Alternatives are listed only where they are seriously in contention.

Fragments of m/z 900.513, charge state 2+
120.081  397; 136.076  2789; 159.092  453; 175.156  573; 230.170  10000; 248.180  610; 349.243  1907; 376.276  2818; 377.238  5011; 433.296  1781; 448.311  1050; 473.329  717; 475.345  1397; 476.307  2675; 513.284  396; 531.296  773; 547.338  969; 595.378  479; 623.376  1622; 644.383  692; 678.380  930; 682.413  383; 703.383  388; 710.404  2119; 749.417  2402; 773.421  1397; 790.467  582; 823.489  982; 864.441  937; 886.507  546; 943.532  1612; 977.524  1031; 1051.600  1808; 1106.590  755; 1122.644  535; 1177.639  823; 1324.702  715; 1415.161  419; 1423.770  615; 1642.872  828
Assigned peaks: 376.28 is y1 | 433.30 is y2 | 547.34 is y3 | 678.38 is y4 | 749.42 is y5 | 864.44 is y6 | 977.52 is y7 | 1177.64 is y9 | 1324.70 is y10 | 1423.77 is y11 | 377.24 is b1 | 476.31 is b2 | 623.38 is b3 | 710.40 is b4 | 823.49 is b5 | 1051.60 is b7 | 1122.64 is b8 | 703.38 is y11-H2O 2+ | 349.24 is a1 | 448.31 is a2 | 595.38 is a3 | 682.41 is a4 | 120.08 is Imm-F | 230.17 is cleaved tag
Call: (tmt)-FVFSLLDAMNGK(tmt) - 99%
Bond coverage: 11 of 11
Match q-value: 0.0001
From protein: Malate dehydrogenase, mitochondrial (MDH2, A0A5F9CN88)
Measured neutral mass: 1799.011 Da

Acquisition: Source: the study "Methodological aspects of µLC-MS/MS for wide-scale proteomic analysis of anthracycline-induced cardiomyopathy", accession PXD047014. The sample comes from Oryctolagus cuniculus. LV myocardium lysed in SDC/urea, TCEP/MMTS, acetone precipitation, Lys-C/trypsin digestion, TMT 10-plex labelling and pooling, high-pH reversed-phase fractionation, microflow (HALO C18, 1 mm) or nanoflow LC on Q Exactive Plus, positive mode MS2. Conditions of this sample: strain: New Zealand White; material: left ventricular myocardium; tmt channels: daunorubicin-treated and saline control, 3 animals each. The digesting enzyme was trypsin. Dissociation method: HCD.